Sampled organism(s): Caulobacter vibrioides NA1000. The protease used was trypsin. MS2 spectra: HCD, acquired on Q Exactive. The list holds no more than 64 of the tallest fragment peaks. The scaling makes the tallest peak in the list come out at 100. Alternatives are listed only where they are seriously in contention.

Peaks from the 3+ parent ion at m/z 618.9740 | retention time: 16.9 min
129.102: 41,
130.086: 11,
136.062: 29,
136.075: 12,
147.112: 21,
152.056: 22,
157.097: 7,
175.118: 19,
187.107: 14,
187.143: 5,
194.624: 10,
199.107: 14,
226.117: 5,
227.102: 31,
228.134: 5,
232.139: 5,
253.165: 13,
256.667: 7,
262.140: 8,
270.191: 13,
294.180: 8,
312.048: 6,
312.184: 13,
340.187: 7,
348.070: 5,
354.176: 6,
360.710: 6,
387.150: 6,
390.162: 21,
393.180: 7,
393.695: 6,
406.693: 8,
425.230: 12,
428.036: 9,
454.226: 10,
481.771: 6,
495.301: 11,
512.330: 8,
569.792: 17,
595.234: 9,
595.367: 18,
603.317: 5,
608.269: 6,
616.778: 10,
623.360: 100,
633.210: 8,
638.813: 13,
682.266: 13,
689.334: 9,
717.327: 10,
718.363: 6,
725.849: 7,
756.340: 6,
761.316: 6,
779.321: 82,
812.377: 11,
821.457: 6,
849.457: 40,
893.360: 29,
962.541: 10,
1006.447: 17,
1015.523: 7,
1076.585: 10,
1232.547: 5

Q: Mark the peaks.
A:
147.112 → y1
262.140 → y2
393.180 → y3
595.234 → y5
682.266 → y6
779.321 → y7
390.162 → y7 2+
893.360 → y8
1006.447 → y9
1232.547 → y11
616.778 → y11 2+
270.191 → b2
495.301 → b5
623.360 → b6
312.184 → b6 2+
360.710 → b7 2+
849.457 → b8
425.230 → b8 2+
962.541 → b9
481.771 → b9 2+
1076.585 → b10
129.102 → y1-H2O
130.086 → y1-NH3
761.316 → y7-H2O
608.269 → y11-NH3 2+
253.165 → b2-NH3
175.118 → b3-H2O 2+
595.367 → a6
821.457 → a8
199.107 → internal-PE-CO
226.117 → internal-QP
227.102 → internal-PE
228.134 → internal-LN
340.187 → internal-PEL
354.176 → internal-PAGQ
387.150 → internal-PSSD
454.226 → internal-PELN

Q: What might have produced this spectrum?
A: LRPAGQPELNPSSDMDK
Confidence: high

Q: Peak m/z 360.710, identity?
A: What appears at m/z 360.710 is b7 2+, namely the first 7 residues (LRPAGQP), charge 2+.

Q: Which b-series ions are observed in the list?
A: b2, b5, b6, b7, b8, b9 and b10.

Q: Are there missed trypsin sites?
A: The peptide contains none.

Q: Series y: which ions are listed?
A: y1, y2, y3, y5, y6, y7, y8, y9 and y11.